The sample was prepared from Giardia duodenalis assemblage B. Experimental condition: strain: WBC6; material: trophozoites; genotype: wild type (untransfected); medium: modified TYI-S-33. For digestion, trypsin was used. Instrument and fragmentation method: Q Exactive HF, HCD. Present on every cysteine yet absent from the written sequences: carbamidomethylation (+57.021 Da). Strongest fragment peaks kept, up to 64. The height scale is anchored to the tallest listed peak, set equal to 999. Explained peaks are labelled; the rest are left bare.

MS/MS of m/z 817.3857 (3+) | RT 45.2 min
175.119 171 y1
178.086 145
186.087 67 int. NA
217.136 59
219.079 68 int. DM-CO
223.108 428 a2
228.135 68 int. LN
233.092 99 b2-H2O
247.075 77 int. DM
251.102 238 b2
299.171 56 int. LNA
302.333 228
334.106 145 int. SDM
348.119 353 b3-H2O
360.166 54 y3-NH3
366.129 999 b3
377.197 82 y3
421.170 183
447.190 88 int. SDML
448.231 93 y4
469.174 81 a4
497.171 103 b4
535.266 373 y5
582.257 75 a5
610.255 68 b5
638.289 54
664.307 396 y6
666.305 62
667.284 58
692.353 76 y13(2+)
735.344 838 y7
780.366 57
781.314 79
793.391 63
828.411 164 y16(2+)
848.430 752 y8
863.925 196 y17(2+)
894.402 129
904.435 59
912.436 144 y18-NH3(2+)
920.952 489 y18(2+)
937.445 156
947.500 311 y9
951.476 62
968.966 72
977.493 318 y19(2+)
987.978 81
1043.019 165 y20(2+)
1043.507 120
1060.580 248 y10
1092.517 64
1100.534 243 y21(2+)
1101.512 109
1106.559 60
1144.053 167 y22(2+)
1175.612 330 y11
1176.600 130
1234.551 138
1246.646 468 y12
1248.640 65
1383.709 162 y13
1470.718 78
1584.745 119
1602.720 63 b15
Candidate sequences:
1) YSDMLNAANSHADLVIAESAAMR, 99%
Matched intensity: 79% | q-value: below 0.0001 | Observed mass: 2449.135 Da | Residues the ladder does not order: A8-S10, A21-M22